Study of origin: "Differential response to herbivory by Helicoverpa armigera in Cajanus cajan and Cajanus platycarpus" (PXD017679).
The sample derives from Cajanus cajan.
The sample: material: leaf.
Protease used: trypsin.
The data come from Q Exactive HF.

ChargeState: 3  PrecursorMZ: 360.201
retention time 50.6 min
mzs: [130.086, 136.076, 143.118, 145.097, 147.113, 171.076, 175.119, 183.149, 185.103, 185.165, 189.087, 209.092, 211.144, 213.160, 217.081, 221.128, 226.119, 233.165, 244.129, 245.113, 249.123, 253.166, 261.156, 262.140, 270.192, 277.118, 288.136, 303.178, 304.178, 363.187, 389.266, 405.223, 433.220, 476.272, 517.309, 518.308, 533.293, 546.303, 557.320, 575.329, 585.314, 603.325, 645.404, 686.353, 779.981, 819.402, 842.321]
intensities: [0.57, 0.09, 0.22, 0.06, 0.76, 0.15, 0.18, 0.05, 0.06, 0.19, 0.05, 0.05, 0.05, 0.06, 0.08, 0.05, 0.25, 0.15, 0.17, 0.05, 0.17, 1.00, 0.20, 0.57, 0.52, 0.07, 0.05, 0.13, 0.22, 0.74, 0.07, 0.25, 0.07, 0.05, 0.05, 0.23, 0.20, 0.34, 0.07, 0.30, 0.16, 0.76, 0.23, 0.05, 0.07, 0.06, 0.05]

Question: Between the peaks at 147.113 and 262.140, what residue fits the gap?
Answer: For a gap of 115.027, the match is aspartate (D), with residue mass 115.027.

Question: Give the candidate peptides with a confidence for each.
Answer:
1. IRFEGLTDK [0.99]

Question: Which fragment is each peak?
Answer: 130.086 [y1-NH3], 147.113 [y1], 189.087 [internal TD-CO], 217.081 [internal TD], 244.129 [y2-H2O], 245.113 [y2-NH3], 249.123 [internal FE-CO], 253.166 [b2-NH3], 262.140 [y2], 270.192 [b2], 277.118 [internal FE], 304.178 [internal RF], 363.187 [y3], 389.266 [a3], 433.220 [internal RFE], 476.272 [y4], 518.308 [a4], 533.293 [y5], 546.303 [b4], 575.329 [a5], 585.314 [b5-H2O], 603.325 [b5]

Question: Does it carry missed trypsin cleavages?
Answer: 1 in total, after R2.

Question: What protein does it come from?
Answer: Heat shock cognate protein 80 (KK1_028443, A0A151S4L4), residues 46 to 54.